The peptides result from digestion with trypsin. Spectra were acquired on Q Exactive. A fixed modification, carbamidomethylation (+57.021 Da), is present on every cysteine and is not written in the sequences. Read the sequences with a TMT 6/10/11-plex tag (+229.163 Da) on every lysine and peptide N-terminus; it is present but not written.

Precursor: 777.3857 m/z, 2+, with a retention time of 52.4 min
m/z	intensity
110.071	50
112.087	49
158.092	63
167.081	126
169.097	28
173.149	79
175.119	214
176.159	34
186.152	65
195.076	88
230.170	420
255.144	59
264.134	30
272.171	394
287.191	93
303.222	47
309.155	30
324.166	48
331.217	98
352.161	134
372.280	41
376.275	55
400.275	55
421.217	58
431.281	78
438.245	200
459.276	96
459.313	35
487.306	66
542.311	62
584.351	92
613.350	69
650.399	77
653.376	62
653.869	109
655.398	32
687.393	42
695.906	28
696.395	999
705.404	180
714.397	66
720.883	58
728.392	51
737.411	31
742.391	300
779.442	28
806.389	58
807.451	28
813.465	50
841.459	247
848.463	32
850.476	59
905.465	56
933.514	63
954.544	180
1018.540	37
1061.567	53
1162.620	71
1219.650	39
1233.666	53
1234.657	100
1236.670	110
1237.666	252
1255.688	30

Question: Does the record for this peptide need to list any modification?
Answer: Reportable modification: yes; oxidation on M3 and phosphorylation on S9.

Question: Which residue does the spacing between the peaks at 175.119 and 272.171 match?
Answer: Observed difference: 97.052. Matching residue: proline (P). Residue mass: 97.053.

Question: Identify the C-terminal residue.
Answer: That is arginine (R).

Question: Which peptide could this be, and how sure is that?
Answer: TQM[Oxidation]AEVLPS[Phospho]PR (firm, 99%)

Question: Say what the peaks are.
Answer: R-NH3 immonium at 112.087, y1-NH3 at 158.092, y1 at 175.119, intact tag at 230.170, y2-NH3 at 255.144, y2 at 272.171, a1 at 303.222, b1 at 331.217, a2 at 431.281, y4-H3PO4 at 438.245, b2 at 459.276, b3-CH4SO at 542.311, b4-CH4SO at 613.350, y6-H3PO4 at 650.399, precursor-H3PO4²⁺ at 728.392, b5-CH4SO at 742.391, y7-H3PO4 at 779.442, b5 at 806.389, b6-CH4SO at 841.459, y8-H3PO4 at 850.476, b6 at 905.465, b7-CH4SO at 954.544, b7 at 1018.540

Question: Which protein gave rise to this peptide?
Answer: DNA topoisomerase 2-alpha (TOP2A, P11388), residues 1205 to 1215.

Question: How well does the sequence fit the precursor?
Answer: By calculation the m/z is 777.3834, which means an error of +2.9 ppm.